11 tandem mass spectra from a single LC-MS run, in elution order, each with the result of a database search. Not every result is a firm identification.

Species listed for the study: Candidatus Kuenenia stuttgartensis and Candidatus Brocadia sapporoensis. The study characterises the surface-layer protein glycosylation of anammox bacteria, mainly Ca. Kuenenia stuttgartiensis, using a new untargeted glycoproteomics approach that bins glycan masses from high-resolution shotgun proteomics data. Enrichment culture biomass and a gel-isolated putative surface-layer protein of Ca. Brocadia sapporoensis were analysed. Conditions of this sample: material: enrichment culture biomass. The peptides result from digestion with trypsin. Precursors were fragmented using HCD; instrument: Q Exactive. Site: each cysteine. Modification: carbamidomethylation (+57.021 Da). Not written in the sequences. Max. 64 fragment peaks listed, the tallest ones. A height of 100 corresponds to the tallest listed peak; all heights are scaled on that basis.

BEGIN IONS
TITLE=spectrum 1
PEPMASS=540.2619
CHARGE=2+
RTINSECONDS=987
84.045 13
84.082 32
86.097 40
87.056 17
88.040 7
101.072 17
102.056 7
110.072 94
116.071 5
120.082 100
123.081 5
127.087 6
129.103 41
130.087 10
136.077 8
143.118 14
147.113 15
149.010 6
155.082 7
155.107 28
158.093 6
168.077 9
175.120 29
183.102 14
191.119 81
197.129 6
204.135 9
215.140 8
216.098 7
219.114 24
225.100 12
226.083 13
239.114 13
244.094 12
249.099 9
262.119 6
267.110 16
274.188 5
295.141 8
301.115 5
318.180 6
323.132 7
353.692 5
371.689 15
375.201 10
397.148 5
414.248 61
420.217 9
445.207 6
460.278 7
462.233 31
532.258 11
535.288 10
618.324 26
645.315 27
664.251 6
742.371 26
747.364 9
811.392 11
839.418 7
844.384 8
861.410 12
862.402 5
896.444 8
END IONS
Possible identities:
1) AFNEGVSGNGK: 99%
Chemical formula: C45H70N14O17
Precursor error: +4.5 ppm
Bonds covered: 8 of 10
Specificity: one end was not made by the enzyme
Explained peaks: immonium E-H2O at 84.045, immonium K-NH3 at 84.082, immonium N at 87.056, immonium E at 102.056, immonium F at 120.082, y1-H2O at 129.103, y1-NH3 at 130.087, y1 at 147.113, a2 at 191.119, y2 at 204.135, b2 at 219.114, internal NEG at 301.115, y3 at 318.180, y4 at 375.201, y5-NH3 at 445.207, y5 at 462.233, y7 at 618.324, y8 at 747.364, y9-NH3 at 844.384, y9 at 861.410

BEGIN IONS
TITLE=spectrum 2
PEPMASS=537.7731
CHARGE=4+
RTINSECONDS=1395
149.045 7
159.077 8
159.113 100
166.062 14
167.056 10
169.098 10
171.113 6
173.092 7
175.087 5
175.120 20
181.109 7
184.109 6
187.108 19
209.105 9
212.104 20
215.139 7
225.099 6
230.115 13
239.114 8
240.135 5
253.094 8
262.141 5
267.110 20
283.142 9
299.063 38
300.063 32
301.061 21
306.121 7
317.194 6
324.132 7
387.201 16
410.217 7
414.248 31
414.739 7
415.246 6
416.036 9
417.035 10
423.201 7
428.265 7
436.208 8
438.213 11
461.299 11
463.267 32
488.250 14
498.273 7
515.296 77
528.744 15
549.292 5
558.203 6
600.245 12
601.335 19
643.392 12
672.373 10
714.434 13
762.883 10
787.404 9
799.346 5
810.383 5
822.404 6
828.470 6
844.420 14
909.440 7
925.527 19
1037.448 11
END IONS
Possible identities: no peptide assigned

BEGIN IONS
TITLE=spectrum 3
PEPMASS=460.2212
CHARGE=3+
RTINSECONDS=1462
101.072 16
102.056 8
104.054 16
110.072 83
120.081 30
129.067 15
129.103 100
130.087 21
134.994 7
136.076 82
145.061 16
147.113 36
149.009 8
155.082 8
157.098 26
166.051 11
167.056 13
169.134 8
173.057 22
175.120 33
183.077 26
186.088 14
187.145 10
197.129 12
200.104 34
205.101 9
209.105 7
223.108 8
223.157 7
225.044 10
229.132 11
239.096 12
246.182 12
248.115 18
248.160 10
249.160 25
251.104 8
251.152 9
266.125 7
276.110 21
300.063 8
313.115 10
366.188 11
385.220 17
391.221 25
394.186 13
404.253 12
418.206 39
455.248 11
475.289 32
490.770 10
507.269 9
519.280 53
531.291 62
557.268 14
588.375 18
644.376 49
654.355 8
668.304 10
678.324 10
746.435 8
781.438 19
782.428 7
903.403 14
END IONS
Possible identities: unassigned

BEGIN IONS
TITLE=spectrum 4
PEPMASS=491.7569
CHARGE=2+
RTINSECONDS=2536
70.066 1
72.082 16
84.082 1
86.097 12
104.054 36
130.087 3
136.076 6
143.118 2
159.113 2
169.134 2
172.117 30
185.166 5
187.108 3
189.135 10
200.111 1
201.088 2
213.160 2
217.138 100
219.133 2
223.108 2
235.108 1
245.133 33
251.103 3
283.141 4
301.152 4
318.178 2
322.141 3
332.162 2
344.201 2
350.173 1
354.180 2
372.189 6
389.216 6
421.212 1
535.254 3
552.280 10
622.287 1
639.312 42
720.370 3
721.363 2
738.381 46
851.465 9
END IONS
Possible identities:
1) MLVSYAER[+14.0157]: 85%
Chemical formula: C43H71N11O13S
Precursor error: +4.0 ppm
Bonds covered: 7 of 7
Explained peaks: immonium V at 72.082, immonium L/I at 86.097, immonium M at 104.054, immonium Y at 136.076, internal VS-CO at 159.113, internal LV-CO at 185.166, internal VS at 187.108, y1 at 189.135, internal AE at 201.088, internal LV at 213.160, a2 at 217.138, internal SY-CO at 223.108, internal YA at 235.108, b2 at 245.133, internal SY at 251.103, y2-NH3 at 301.152, y2 at 318.178, internal SYA at 322.141, internal VSY-H2O at 332.162, b3 at 344.201, internal VSY at 350.173, y3-NH3 at 372.189, y3 at 389.216, internal VSYA at 421.212, y4-NH3 at 535.254, y4 at 552.280, y5-NH3 at 622.287, y5 at 639.312, y6-H2O at 720.370, y6 at 738.381, y7 at 851.465

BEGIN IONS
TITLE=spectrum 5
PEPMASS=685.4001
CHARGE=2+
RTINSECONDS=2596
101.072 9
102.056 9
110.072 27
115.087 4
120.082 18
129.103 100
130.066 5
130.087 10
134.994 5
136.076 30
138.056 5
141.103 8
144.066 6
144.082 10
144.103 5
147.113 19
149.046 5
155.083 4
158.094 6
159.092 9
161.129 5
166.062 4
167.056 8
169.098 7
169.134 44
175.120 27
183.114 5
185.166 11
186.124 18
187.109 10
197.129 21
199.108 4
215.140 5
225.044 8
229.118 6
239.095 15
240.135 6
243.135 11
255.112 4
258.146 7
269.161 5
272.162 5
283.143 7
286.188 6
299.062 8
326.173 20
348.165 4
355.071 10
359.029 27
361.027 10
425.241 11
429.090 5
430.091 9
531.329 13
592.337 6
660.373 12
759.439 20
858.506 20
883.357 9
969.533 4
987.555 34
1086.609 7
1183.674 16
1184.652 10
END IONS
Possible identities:
1) GKPVEVVEGSVLR via the M+1 peak: 99%
Chemical formula: C60H105N17O19
Bonds covered: 8 of 12
Explained peaks: immonium E at 102.056, y1-NH3 at 158.094, b2-NH3 at 169.098, y1 at 175.120, b2 at 186.124, internal PVE at 326.173, internal PVEV at 425.241, y5 at 531.329, y11++ at 592.337, y6 at 660.373, y7 at 759.439, y8 at 858.506, y9-H2O at 969.533, y9 at 987.555, y10 at 1086.609, y11 at 1183.674

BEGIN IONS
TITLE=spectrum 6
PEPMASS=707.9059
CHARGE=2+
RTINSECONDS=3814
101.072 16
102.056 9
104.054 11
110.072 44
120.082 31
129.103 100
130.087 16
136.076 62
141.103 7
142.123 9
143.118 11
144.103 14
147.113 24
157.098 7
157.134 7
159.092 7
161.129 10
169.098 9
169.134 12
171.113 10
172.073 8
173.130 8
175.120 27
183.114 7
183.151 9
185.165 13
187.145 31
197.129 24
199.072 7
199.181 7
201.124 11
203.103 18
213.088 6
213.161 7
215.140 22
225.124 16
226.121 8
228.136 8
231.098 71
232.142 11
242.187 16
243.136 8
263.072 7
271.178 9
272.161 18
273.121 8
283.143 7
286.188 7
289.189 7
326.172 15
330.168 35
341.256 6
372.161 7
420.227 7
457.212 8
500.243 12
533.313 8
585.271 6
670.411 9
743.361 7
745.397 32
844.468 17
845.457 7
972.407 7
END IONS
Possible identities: no reliable match

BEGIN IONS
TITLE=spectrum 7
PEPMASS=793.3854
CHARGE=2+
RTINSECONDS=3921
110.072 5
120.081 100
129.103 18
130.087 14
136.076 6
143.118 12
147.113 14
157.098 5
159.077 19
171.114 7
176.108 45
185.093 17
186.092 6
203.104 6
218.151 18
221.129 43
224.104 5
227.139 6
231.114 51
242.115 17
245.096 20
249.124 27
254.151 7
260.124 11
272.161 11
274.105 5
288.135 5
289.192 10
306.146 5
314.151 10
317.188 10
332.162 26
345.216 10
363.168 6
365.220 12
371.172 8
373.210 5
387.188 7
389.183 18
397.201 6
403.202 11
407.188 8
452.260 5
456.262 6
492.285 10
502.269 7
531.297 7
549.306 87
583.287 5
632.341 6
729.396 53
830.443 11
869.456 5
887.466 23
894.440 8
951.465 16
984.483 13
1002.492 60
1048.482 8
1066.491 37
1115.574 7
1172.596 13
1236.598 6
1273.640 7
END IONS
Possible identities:
1) FTTGLN[+0.9840]GTPM[+15.9949]PSFAK: 95%
Chemical formula: C71H108N16O23S
Precursor error: +4.3 ppm
Bonds covered: 10 of 14
Explained peaks: immonium F at 120.081, y1-H2O at 129.103, y1-NH3 at 130.087, internal GL-CO at 143.118, y1 at 147.113, internal PS-CO at 157.098, internal TG at 159.077, internal GL at 171.114, internal PS at 185.093, internal TT at 203.104, y2 at 218.151, a2 at 221.129, b2-H2O at 231.114, internal TTG-H2O at 242.115, internal PM[+15.9949] at 245.096, b2 at 249.124, internal TGL-H2O at 254.151, internal TTG at 260.124, internal TGL at 272.161, internal N[+0.9840]GT at 274.105, internal SFA-H2O at 288.135, internal SFA at 306.146, b3-H2O at 332.162, y3 at 365.220, internal TTGL at 373.210, internal TGLN[+0.9840] at 387.188, b4-H2O at 389.183, y7++ at 397.201, internal PSFA at 403.202, b5-H2O at 502.269, y5-H2O at 531.297, y5 at 549.306, y6-CH4SO at 632.341, y7-CH4SO at 729.396, y8-CH4SO at 830.443, y9-CH4SO at 887.466, y8 at 894.440, y9 at 951.465, y10-CH4SO at 1002.492, y10-H2O at 1048.482, y10 at 1066.491, y11-CH4SO at 1115.574, y12-CH4SO at 1172.596, y12 at 1236.598, y13-CH4SO at 1273.640

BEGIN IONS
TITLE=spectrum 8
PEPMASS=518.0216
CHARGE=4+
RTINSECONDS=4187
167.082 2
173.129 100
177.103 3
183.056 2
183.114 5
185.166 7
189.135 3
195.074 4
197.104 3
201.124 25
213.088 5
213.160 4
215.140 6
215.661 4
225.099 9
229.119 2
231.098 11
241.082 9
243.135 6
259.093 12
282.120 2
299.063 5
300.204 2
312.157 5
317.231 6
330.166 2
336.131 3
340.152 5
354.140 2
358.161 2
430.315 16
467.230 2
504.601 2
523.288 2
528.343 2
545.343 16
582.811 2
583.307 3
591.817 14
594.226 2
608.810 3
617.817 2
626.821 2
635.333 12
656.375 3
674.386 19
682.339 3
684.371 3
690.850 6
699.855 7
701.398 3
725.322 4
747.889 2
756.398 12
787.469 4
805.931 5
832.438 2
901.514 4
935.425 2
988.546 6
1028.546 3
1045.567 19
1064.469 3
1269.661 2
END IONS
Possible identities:
1) SLEEVLESHGSNIEDLKR[+14.0157]: 75%
2) SLEEVLESHGSNIEDLK[+14.0157]R: 15%
Positional isomers that this scan does not fully resolve.
Explained peaks, assuming the first: a2 at 173.129, b2-H2O at 183.114, internal VL-CO at 185.166, y1 at 189.135, internal SH-CO at 197.104, b2 at 201.124, internal VL at 213.160, internal LE-CO at 215.140, y3++ at 215.661, internal SH at 225.099, internal EV at 229.119, internal EE-CO at 231.098, internal EE-H2O at 241.082, internal LE at 243.135, internal EE at 259.093, internal SHG at 282.120, y2-NH3 at 300.204, b3-H2O at 312.157, y2 at 317.231, b3 at 330.166, internal ESH-H2O at 336.131, internal EEV-H2O at 340.152, internal ESH at 354.140, internal EEV at 358.161, y3 at 430.315, internal LESH at 467.230, y13+++ at 504.601, y9++ at 523.288, y4 at 545.343, y10-H2O++ at 582.811, y10-NH3++ at 583.307, y10++ at 591.817, y11-NH3++ at 626.821, y11++ at 635.333, y5-H2O at 656.375, y5 at 674.386, y12-H2O++ at 690.850, y12++ at 699.855, y13-NH3++ at 747.889, y13++ at 756.398, y6 at 787.469, y14++ at 805.931, y7 at 901.514, y8 at 988.546, y9-NH3 at 1028.546, y9 at 1045.567, y11 at 1269.661

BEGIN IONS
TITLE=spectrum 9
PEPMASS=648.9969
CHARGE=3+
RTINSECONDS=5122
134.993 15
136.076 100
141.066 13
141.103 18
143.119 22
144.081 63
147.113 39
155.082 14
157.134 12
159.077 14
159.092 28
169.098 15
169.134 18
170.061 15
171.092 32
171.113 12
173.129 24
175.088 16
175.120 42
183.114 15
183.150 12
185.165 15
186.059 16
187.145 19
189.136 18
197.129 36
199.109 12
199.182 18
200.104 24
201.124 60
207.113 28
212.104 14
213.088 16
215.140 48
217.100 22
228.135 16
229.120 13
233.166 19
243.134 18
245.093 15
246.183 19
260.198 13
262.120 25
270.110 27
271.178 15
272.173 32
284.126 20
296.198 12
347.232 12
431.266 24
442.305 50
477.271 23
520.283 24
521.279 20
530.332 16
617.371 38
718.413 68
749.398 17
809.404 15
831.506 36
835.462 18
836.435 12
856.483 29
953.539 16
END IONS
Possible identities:
1) FNPADGGPAGTEITSVIE[+14.0157]R: 35%
Explained peaks: y1 at 175.120, b2-NH3 at 245.093, b2 at 262.120, y3 at 431.266, y4 at 530.332, y5 at 617.371, y6 at 718.413

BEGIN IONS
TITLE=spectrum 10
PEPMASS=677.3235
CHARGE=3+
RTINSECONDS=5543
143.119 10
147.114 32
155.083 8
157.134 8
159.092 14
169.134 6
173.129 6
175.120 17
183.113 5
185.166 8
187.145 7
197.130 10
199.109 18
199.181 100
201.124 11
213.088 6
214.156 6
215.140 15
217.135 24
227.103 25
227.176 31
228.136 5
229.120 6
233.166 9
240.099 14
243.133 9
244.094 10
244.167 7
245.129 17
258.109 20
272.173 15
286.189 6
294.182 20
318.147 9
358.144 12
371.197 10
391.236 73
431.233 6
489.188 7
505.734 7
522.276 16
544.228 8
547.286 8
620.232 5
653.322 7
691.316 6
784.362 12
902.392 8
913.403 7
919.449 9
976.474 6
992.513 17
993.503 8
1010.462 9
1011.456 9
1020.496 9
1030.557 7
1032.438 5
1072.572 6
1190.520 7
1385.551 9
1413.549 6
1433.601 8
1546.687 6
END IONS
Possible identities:
1) IIEQINEGTPEMMMPFK + a sodium ion in place of a proton (+21.982 Da) (site open): 90%
Explained peaks: y1 at 147.114, internal TP at 199.109, a2 at 199.181, internal IE-CO at 215.140, internal PF-CO at 217.135, internal PE at 227.103, b2 at 227.176, internal IN at 228.136, internal EQ-H2O at 240.099, internal IE at 243.133, internal PF at 245.129, internal EQ at 258.109, y2 at 294.182, internal PEM at 358.144, internal IEQ at 371.197, y3 at 391.236, internal PEMM at 489.188, y8++ at 505.734, y4 at 522.276, y5 at 653.322, y6 at 784.362, y15++ at 902.392, y7 at 913.403, b8 at 919.449, a9 at 992.513, y8 at 1010.462, b9 at 1020.496, y12 at 1433.601, y13 at 1546.687

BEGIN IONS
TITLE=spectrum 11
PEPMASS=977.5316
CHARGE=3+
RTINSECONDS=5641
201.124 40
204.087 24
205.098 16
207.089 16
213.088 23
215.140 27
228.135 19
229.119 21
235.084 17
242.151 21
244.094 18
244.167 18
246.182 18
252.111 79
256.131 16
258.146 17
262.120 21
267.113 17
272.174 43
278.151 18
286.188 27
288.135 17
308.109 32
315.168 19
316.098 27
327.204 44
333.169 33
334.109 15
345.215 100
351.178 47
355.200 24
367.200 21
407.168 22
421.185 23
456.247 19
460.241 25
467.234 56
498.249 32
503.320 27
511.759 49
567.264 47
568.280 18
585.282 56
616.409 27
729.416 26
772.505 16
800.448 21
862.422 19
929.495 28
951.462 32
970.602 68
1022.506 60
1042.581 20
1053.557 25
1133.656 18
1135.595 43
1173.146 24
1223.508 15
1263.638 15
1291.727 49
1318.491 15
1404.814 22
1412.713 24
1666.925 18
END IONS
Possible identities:
1) HNVFSPPTAALQFN[+0.9840]LGTYPTGVIKEVK via the M+1 peak: 60%
2) HNVFSPPTAALQFNLGTYPTGVIKEVK via the M+2 peak: 30%
The extra dalton could be deamidation or an isotope peak.
Explained peaks, assuming the first: internal N[+0.9840]L-CO at 201.124, internal N[+0.9840]L at 229.119, b2-NH3 at 235.084, internal LQ at 242.151, y2 at 246.182, b2 at 252.111, internal PTG at 256.131, internal KE at 258.146, b3-H2O at 333.169, b3 at 351.178, internal PTGV at 355.200, internal PPTA at 367.200, b9-H2O++ at 467.234, b4 at 498.249, y4 at 503.320, b10++ at 511.759, b5-H2O at 567.264, b5 at 585.282, y5 at 616.409, y7 at 772.505, b8-H2O at 862.422, b9 at 951.462, y9 at 970.602, b10 at 1022.506, y10 at 1133.656, b11 at 1135.595, y22++ at 1173.146, b12 at 1263.638, y12 at 1291.727, y13 at 1404.814, y15 at 1666.925